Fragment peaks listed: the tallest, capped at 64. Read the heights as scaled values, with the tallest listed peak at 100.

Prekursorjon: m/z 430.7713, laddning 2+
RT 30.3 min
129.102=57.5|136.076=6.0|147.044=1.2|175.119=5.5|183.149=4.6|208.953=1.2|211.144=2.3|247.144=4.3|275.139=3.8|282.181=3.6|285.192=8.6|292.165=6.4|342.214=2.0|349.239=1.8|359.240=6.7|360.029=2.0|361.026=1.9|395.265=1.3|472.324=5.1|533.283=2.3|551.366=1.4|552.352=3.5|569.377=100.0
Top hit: YKPIALR
Confidence in the match: 99%
Modifications: none
Chemical formula: C41H69N11O9
Monoisotopic mass: 859.5280 Da
Precursor mass error: +0.1 ppm
Share of listed intensity explained: 69%
Protein: Metastasis-associated protein MTA1 (MTA1, Q13330)
Protein's organism: Homo sapiens
Measured neutral mass: 859.528 Da
Ions assigned:
Y immonium: 136.076
y1: 175.119
internal PI-CO: 183.149
internal PI: 211.144
b2-NH3: 275.139
internal PIA: 282.181
y5++: 285.192
b2: 292.165
y3-NH3: 342.214
y6++: 349.239
y3: 359.240
internal PIAL: 395.265
y4: 472.324
y5-NH3: 552.352
y5: 569.377

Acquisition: The sample was prepared from Homo sapiens. Fragmentation used: HCD.